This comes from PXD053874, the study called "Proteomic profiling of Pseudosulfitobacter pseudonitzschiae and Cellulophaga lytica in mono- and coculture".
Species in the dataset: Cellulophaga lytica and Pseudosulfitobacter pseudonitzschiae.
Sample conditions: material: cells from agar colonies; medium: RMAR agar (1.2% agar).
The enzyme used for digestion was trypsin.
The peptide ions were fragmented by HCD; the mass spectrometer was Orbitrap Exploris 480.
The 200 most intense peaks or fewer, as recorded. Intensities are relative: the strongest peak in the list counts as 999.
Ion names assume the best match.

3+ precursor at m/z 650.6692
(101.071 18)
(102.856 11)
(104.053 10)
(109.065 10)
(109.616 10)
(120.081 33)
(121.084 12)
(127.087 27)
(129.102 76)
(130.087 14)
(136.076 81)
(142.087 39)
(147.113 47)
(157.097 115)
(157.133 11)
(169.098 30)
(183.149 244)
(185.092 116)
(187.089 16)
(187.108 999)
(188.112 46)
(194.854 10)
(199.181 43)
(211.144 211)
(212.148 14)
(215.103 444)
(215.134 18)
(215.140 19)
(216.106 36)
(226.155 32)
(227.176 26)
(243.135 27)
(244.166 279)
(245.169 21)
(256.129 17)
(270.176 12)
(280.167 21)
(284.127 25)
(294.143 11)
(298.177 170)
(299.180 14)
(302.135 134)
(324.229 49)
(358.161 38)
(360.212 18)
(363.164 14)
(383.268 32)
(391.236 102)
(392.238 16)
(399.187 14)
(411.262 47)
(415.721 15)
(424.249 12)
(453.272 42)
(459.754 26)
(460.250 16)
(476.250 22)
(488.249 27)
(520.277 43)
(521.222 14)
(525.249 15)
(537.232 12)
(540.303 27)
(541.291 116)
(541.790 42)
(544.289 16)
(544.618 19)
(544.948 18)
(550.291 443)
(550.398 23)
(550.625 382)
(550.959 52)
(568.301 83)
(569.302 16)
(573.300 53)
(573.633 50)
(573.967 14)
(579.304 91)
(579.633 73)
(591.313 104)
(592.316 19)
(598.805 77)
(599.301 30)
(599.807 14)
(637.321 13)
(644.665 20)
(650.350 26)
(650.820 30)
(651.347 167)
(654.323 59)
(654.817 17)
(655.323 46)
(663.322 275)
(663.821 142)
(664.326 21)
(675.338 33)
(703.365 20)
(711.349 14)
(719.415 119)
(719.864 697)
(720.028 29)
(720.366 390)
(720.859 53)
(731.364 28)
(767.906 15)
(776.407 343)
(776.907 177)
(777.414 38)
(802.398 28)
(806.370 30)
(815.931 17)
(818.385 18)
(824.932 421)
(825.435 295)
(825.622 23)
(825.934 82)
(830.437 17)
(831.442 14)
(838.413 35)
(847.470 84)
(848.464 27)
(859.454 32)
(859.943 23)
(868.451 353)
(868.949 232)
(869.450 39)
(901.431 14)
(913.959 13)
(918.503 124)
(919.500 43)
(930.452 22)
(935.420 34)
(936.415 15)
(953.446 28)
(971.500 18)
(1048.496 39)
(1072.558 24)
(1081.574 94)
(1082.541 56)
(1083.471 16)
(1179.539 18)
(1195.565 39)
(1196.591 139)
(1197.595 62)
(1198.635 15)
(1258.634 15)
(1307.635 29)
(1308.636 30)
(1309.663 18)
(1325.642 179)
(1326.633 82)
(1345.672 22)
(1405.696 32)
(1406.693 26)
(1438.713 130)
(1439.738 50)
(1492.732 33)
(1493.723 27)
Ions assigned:
147.113 y(1)
244.166 y(2)
391.236 y(3)
520.277 y(4)
591.313 y(5)
719.415 y(6)
360.212 y(6) 2+
847.470 y(7)
918.503 y(8)
459.754 y(8) 2+
1081.574 y(9)
541.291 y(9) 2+
1196.591 y(10)
598.805 y(10) 2+
1325.642 y(11)
663.322 y(11) 2+
1438.713 y(12)
719.864 y(12) 2+
776.407 y(13) 2+
824.932 y(14) 2+
550.291 y(14) 3+
868.451 y(15) 2+
579.304 y(15) 3+
215.103 b(2)
302.135 b(3)
399.187 b(4)
129.102 y(1)-H2O
130.087 y(1)-NH3
226.155 y(2)-H2O
573.300 y(5)-H2O
830.437 y(7)-NH3
415.721 y(7)-NH3 2+
1307.635 y(11)-H2O
654.323 y(11)-H2O 2+
711.349 y(12)-NH3 2+
815.931 y(14)-H2O 2+
859.454 y(15)-H2O 2+
859.943 y(15)-NH3 2+
284.127 b(3)-H2O
187.108 a(2)
644.665 prec-H2O 3+
157.097 internal SP-CO
183.149 internal PI-CO
185.092 internal SP
199.181 internal II-CO
211.144 internal PI
215.140 internal IE-CO
227.176 internal II
243.135 internal IE
280.167 internal SPI-H2O
298.177 internal SPI
324.229 internal PII
358.161 internal IED
363.164 internal YAQ
411.262 internal SPII
453.272 internal PIIE
476.250 internal KAEF
521.222 internal IEDY
568.301 internal PIIED
731.364 internal PIIEDY
101.071 imm(Q)
120.081 imm(F)
136.076 imm(Y)
188.112 a(2) 13C
212.148 internal PI 13C
216.106 b(2) 13C
245.169 y(2) 13C
299.180 internal SPI 13C
392.238 y(3) 13C
541.790 y(9) 2+ 13C
550.625 y(14) 3+ 13C
550.959 y(14) 3+ 13C2
569.302 internal PIIED 13C
579.633 y(15) 3+ 13C
592.316 y(5) 13C
599.301 y(10) 2+ 13C
599.807 y(10) 2+ 13C2
663.821 y(11) 2+ 13C
664.326 y(11) 2+ 13C2
720.366 y(12) 2+ 13C
776.907 y(13) 2+ 13C
777.414 y(13) 2+ 13C2
825.435 y(14) 2+ 13C
825.934 y(14) 2+ 13C2
831.442 y(7)-NH3 13C
868.949 y(15) 2+ 13C
869.450 y(15) 2+ 13C2
919.500 y(8) 13C
1197.595 y(10) 13C
1308.636 y(11)-H2O 13C
Putative peptide: DVSPIIEDYAQKAEFPK (confident)
Modified residues: none
Molecular formula: C89H136N20O29
Calculated mass: 1948.9782 Da
Error: +3.9 ppm
Explained intensity: 85%
Bond coverage: 15 of 16
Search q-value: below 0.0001
Source protein: Glutaryl-CoA dehydrogenase (Celly_1694, F0RAW2)
Taxon: Cellulophaga lytica